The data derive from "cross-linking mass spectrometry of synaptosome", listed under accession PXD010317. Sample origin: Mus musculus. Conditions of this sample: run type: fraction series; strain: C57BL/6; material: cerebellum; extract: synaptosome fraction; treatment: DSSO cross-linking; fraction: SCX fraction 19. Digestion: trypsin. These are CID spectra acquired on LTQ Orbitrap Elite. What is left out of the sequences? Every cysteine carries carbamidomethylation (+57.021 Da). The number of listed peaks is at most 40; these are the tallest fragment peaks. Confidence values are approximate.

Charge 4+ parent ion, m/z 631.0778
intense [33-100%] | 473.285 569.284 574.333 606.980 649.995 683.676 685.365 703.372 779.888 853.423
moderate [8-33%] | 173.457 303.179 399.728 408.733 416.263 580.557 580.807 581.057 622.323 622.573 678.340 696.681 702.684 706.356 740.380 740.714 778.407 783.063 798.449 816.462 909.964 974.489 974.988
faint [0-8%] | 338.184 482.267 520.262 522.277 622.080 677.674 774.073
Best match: SPKPGPAPHDQELGFFLETGLQR
Probability: 0.90
Close rivals: nothing close
Modified residues: none | Elemental formula: C114H173N31O34 | Monoisotopic mass: 2520.2761 Da | Matched intensity: 83% | Protein: Tetratricopeptide repeat protein 7B (Ttc7b, E9Q6P5) | Protein positions: 202-224 | Species: Mus musculus | Observed mass: 2520.282 Da
Ion assignments: y2 (303.179); y7-H2O++ (399.728); y7++ (408.733); y3 (416.263); y4 (473.285); y8++ (482.267); b15+++ (520.262); b16+++ (569.284); y5 (574.333); b17+++ (606.980); b18+++ (649.995); b19+++ (683.676); y6-H2O (685.365); b20+++ (702.684); y6 (703.372); b14++ (706.356); b21+++ (740.380); b21+++ 13C (740.714); b15++ (779.888); b22+++ (783.063); y7-H2O (798.449); y7 (816.462); b16++ (853.423); b17++ (909.964); b18++ (974.489); b18++ 13C (974.988)